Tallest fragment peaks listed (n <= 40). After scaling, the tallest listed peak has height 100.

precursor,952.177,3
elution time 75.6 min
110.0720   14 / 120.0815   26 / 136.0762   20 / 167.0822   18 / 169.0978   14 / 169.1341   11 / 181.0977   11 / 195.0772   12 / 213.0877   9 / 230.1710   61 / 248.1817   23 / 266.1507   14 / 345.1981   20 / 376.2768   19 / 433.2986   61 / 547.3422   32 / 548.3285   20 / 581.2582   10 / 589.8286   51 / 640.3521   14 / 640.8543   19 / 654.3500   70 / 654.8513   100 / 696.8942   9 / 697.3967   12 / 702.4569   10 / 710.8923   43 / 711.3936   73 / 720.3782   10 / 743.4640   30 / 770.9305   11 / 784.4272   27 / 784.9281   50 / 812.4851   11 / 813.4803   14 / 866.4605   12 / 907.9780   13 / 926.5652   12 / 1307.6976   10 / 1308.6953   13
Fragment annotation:
ion	m/z
b7²⁺ isotope	654.8513
b8²⁺ isotope	711.3936
b7²⁺	654.3500
cleaved tag	230.1710
y2	433.2986
b6²⁺	589.8286
b9²⁺ isotope	784.9281
b8²⁺	710.8923
y3	547.3422
y5	743.4640
b9²⁺	784.4272
Imm-F	120.0815
Imm-Y	136.0762
b1	345.1981
y1	376.2768
b7 isotope	1308.6953
b11-NH3²⁺	907.9780
y6-H3PO4	812.4851
b2	702.4569
b7	1307.6976
Best match: [+229.1629]-DK[+229.1629]PTYDEIFYTLS[+79.9663]PVNGK[+229.1629], highly likely / [+229.1629]-DK[+229.1629]PTYDEIFY[+79.9663]TLSPVNGK[+229.1629], less likely
The doubt is over which residue is modified.
Calculated mass: 2853.4810 Da
Explained intensity: 73%
Bond coverage: 10 of 17
Protein: EH domain-containing protein 1 (Ehd1, Q9WVK4)
Location: 444-461
Protein's organism: Mus musculus
Precursor neutral mass: 2853.509 Da
Residues whose order the peaks leave open: P3-D6, Y10-S13, P14-V15

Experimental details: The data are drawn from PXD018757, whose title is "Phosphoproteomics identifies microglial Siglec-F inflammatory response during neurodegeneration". The specimen is from Mus musculus. Conditions of this sample: method: TMT labelled, phosphopeptide enrichment, LC-MS/MS. The proteins had been digested by trypsin. Dissociation method: HCD.